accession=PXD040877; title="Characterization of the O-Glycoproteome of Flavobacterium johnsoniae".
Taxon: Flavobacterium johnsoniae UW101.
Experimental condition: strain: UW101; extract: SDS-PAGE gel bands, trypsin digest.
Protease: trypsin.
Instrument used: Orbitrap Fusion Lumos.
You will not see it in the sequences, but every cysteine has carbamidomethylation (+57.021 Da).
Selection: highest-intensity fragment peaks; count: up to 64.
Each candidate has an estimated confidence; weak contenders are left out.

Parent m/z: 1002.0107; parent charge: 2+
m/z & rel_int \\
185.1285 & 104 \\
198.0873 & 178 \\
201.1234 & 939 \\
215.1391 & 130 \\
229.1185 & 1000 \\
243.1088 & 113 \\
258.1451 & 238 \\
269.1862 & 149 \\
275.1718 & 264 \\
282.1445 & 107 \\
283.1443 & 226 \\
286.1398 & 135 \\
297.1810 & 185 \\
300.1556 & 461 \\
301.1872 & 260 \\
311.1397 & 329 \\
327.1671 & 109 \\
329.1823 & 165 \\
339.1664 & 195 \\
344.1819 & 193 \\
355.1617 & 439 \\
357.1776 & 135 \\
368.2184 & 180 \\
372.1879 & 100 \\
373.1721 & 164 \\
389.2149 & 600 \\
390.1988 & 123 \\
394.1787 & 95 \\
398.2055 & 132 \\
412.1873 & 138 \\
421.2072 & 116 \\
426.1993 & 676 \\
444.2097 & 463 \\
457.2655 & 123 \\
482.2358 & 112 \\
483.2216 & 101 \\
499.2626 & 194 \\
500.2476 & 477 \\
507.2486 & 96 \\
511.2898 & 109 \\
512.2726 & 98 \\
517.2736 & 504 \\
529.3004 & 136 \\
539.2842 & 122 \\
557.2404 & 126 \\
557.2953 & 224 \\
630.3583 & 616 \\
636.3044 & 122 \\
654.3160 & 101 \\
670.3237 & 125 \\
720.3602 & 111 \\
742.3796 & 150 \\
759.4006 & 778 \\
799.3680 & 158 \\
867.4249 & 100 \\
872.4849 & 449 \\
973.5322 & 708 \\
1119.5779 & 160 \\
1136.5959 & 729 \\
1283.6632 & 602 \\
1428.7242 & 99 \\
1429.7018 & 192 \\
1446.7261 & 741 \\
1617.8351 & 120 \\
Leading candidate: DLASGIYFYTIEIQNGAK (0.98)
Modifications: none; Theoretical neutral mass: 2002.0048 Da; Error: +1.0 ppm; Share of listed intensity explained: 78%; Bond coverage: 13 of 17; From protein: Leucine-rich repeat-containing protein, typical subtype (Fjoh_3247, A5FEV4); Position in protein: 2296-2313; Protein's organism: Flavobacterium johnsoniae; Observed mass: 2002.007 Da
Annotation:
185.1285 → int. LA
201.1234 → a2
215.1391 → int. TI
229.1185 → b2
243.1088 → int. QN
258.1451 → y3-NH3
275.1718 → y3
282.1445 → b3-H2O
283.1443 → int. YF-CO
300.1556 → b3
311.1397 → int. YF
329.1823 → int. LASG
344.1819 → int. TIE
372.1879 → y4-NH3
389.2149 → y4
394.1787 → int. FYT-H2O
412.1873 → int. FYT
421.2072 → int. SGIY
426.1993 → b5-H2O
444.2097 → b5
457.2655 → int. TIEI
500.2476 → y5-NH3
507.2486 → int. YTIE
517.2736 → y5
529.3004 → a6
539.2842 → b6-H2O
557.2953 → b6
630.3583 → y6
720.3602 → b7
742.3796 → y7-NH3
759.4006 → y7
867.4249 → b8
872.4849 → y8
973.5322 → y9
1119.5779 → y10-NH3
1136.5959 → y10
1283.6632 → y11
1428.7242 → y12-H2O
1429.7018 → y12-NH3
1446.7261 → y12